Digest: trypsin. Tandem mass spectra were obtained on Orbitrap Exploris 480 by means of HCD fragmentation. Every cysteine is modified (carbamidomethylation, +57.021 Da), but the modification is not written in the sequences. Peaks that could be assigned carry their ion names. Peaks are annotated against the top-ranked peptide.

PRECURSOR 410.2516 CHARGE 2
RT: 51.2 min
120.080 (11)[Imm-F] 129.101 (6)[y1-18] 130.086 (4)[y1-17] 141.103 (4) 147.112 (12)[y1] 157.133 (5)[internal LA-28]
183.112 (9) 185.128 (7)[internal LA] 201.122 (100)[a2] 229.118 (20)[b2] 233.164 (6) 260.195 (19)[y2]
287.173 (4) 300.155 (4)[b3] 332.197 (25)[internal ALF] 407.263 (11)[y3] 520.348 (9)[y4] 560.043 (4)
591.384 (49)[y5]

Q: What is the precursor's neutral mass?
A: 818.489 Da, which is the difference m/z − 1.00728 multiplied by 2.

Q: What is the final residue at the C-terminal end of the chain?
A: That is lysine (K).

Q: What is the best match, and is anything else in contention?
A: DLALFLK
Assignment confidence: high

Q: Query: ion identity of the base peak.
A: The m/z 201.122 peak is a2, meaning the first 2 residues (DL), charge 1+, minus CO.

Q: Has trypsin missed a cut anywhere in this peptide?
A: No.

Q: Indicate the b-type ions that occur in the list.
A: b2 and b3.